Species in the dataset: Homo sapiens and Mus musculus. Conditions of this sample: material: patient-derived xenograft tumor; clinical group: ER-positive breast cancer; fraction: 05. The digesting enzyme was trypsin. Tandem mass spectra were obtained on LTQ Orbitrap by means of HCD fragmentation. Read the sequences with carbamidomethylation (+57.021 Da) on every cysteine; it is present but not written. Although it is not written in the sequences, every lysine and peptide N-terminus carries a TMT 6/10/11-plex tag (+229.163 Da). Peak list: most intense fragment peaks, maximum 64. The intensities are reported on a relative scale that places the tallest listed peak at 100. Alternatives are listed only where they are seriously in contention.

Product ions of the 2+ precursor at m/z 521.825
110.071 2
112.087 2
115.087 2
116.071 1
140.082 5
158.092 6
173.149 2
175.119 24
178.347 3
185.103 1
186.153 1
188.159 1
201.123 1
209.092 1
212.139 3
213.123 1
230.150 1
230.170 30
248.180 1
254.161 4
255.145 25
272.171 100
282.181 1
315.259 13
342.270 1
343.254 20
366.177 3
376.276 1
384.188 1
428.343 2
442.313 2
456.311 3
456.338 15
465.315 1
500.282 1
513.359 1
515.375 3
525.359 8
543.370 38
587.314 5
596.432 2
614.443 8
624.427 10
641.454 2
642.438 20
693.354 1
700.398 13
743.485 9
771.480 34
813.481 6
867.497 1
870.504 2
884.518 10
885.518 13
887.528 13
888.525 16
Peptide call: LISVEPR [tentative] or ILSVEPR [tentative]
Measured neutral mass: 1041.635 Da
Matched peaks (top candidate): 112.087 [imm R-NH3], 158.092 [y1-NH3], 175.119 [y1], 201.123 [internal IS], 230.170 [whole tag], 254.161 [y2-H2O], 255.145 [y2-NH3], 272.171 [y2], 315.259 [a1], 343.254 [b1], 384.188 [y3-NH3], 428.343 [a2], 456.338 [b2], 500.282 [y4], 515.375 [a3], 525.359 [b3-H2O], 543.370 [b3], 587.314 [y5], 614.443 [a4], 624.427 [b4-H2O], 642.438 [b4], 700.398 [y6], 743.485 [a5], 771.480 [b5]